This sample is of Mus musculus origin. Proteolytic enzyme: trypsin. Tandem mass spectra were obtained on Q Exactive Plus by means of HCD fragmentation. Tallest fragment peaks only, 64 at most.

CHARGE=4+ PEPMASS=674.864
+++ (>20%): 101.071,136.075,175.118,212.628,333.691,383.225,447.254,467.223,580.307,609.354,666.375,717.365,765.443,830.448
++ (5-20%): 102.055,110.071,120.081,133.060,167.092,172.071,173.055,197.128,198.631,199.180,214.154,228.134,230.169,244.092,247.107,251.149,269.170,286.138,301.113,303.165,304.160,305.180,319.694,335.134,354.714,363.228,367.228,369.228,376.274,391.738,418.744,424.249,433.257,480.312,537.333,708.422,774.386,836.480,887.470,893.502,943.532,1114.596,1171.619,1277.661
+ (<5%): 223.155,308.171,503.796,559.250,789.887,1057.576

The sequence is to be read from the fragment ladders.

The precursor ion (m/z 674.864, charge 4+) has a neutral mass of 2695.427 Da.

From the C-terminus, the y series, with water plus one proton (19.018) as its origin:
y1 175.118: +156.100 = R
y2 304.160: +129.042 = E
y3 467.223: +163.063 = Y
y4 580.307: +113.084 = L/I
y5 717.365: +137.058 = H
y6 830.448: +113.083 = L/I
y7 943.532: +113.084 = L/I
y8 1057.576: +114.044 = N
y9 1114.596: +57.020 = G
y10 1277.661: +163.065 = Y
From the final y ion to the whole peptide (MH+): 1418.77 = a gap of unknown composition

b series, reading in from the N-terminus, initial value a proton (1.007):
b1 424.249: +423.242 = H(+57.02) with the terminal +229.16
b2 537.333: +113.084 = L/I
b3 666.375: +129.042 = E
b4 765.443: +99.068 = V
b5 893.502: +128.059 = Q

Given the precursor mass, the b ion at 893.502 and the y ion at 1277.661 break bonds that are 526.28 apart: a gap of unknown composition

These singly charged ions give only part of the sequence: (tmt)-H(cam)LEVQ{526.28}YGNLLHLYER. Each L may be isoleucine.

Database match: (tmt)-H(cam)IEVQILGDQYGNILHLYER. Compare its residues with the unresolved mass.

ILGDQ weighs 526.275, for the gap of 526.28.
The peptide's calculated mass is 2695.428 Da.

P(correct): 0.90
Peak labels:
* 175.118 = y1
* 304.160 = y2
* 467.223 = y3
* 580.307 = y4
* 717.365 = y5
* 830.448 = y6
* 943.532 = y7
* 1057.576 = y8
* 1114.596 = y9
* 1277.661 = y10
* 424.249 = b1
* 212.628 = b1²⁺
* 537.333 = b2
* 269.170 = b2²⁺
* 666.375 = b3
* 333.691 = b3²⁺
* 765.443 = b4
* 383.225 = b4²⁺
* 893.502 = b5
* 447.254 = b5²⁺
* 503.796 = b6²⁺
* 172.071 = int(GN)
* 173.055 = int(GD)
* 223.155 = int(LH-CO)
* 228.134 = int(VQ)
* 244.092 = int(DQ)
* 251.149 = int(LH)
* 286.138 = int(LGD)
* 301.113 = int(GDQ)
* 335.134 = int(YGN)
* 101.071 = imm Q
* 102.055 = imm E
* 110.071 = imm H
* 136.075 = imm Y
* 230.169 = whole tag